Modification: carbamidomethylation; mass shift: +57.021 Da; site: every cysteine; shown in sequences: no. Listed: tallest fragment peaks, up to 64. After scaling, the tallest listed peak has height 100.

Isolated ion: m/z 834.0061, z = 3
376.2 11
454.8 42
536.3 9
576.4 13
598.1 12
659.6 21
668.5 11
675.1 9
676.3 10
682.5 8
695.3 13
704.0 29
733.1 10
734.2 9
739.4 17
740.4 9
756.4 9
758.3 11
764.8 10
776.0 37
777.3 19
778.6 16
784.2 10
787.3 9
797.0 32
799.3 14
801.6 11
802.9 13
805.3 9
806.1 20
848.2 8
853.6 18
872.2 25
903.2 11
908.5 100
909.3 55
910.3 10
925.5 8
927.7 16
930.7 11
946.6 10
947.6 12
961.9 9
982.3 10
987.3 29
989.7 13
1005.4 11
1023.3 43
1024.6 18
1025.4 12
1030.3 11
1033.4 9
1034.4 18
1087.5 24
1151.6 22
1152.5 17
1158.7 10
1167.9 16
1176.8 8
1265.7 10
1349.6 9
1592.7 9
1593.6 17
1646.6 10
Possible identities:
1) EVVSLTEACCAEGADPDCYD[Dehydrated]TR (less likely, 25%)
2) EVVSLTEACCAEGADPDCYDT[Dehydrated]R (less likely, 10%)
3) EVVSLTEACCAEGADPD[Dehydrated]CYDTR (less likely, 5%)
4) something unlisted (about even, 60%)
Ion assignments under the best match:
536.3: y4
908.5: y7
454.8: y7++
1023.3: y8
1151.6: y10
576.4: y10++
676.3: y12++
756.4: y13++
872.2: y15++
987.3: y17++
758.3: b7
989.7: b9
1349.6: b12
704.0: b13++
739.4: b14++
1592.7: b15
797.0: b15++
903.2: b17++
1005.4: y8-H2O
909.3: y7 iso1
1152.5: y10 iso1

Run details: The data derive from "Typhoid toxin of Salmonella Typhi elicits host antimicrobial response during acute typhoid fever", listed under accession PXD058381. Organism of origin: Homo sapiens. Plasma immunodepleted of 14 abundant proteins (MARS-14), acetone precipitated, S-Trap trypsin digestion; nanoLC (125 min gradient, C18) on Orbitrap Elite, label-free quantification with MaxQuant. Sample details: material: blood plasma, immunodepleted of 14 abundant proteins. The digest was prepared with trypsin. Spectra from LTQ Orbitrap Elite, fragmentation method CID. Fragment tolerance: 0.5 m/z.